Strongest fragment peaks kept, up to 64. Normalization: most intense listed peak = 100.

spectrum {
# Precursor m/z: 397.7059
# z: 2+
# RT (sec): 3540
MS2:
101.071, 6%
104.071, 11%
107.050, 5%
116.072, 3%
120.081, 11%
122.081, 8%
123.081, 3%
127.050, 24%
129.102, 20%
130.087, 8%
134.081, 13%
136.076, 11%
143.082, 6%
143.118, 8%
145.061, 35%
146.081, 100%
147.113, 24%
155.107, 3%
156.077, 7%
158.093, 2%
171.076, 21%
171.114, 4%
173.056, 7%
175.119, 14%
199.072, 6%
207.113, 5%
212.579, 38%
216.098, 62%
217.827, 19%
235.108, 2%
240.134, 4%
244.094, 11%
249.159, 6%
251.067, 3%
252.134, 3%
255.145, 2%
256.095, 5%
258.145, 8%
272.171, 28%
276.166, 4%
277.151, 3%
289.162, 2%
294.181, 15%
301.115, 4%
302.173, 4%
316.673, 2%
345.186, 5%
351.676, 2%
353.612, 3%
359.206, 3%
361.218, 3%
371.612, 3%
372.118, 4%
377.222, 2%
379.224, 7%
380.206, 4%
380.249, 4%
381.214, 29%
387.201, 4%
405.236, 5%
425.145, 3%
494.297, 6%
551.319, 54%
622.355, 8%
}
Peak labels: a2 216.098, y5 551.319, a1 145.061, y3 381.214, y1 147.113, y1-H2O 129.102, y2 294.181, immonium F 120.081, b2 244.094, y6 622.355, GLS internal 258.145, y1-NH3 130.087, b1 173.056, y4 494.297, b3 301.115, GLS-H2O internal 240.134, y5++ 276.166, y2-NH3 277.151
Best match: [Carbamidomethyl]-DAGLSFK
Probability: 0.70
Also possible: D[Carbamidomethyl]AGLSFK (0.20)
Localization is not certain.
Source protein: Pre-mRNA-splicing factor RBM22 (RBM22, Q9NW64) | Position in protein: 98-104 | Species: Homo sapiens | Precursor neutral mass: 793.397 Da

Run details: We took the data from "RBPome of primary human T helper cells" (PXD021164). The sample comes from Homo sapiens. Experimental condition: material: CD4+ T helper cells (TH0 culture); treatment: UV crosslinking; extract: oligo-dT RNA interactome capture eluate, RNase treated. Protein cleavage by trypsin. Setup: Q Exactive HF, HCD.